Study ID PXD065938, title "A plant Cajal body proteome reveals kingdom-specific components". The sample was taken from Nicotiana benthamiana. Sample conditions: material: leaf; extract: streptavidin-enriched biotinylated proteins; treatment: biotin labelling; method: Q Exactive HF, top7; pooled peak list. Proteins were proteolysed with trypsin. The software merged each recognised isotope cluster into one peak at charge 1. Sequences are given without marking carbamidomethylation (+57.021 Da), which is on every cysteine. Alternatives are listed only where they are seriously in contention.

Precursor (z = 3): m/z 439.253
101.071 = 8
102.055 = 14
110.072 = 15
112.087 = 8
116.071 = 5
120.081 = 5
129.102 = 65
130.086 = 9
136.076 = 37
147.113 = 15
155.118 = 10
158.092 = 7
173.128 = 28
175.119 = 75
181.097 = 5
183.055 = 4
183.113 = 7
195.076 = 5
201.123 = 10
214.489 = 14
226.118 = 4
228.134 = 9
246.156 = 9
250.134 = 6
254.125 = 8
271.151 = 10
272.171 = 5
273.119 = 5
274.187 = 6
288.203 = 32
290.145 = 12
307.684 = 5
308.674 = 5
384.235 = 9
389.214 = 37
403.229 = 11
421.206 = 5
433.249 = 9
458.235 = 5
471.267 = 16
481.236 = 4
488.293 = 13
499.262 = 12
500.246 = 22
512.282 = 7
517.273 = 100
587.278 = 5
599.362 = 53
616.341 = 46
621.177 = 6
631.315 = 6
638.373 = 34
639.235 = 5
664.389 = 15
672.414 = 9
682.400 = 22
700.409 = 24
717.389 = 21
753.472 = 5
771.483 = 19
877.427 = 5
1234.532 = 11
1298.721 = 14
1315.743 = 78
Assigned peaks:
101.07 → imm(Q)
112.09 → imm(R-NH3)
158.09 → y1-NH3
173.13 → LS-CO internal
175.12 → y1
183.11 → LS-H2O internal
201.12 → LS internal
228.13 → VQ internal
250.13 → y4-H2O++
254.13 → b2-NH3
271.15 → b2
273.12 → y2-NH3
290.15 → y2
308.67 → y5++
384.24 → b3
389.21 → y3
433.25 → parent-H2O+++
471.27 → b4
499.26 → y4-H2O
500.25 → y4-NH3
517.27 → y4
599.36 → b5
616.34 → y5
672.41 → a6
682.40 → b6-H2O
700.41 → b6
717.39 → y6
1315.74 → parent
Interpretation: NRLSKTVQVDR
ID confidence: 99%
Runners-up: none found
Elemental formula: C54H98N20O18; Theoretical neutral mass: 1314.7368 Da; Share of listed intensity explained: 60%; Order not shown by the fragments: N1-R2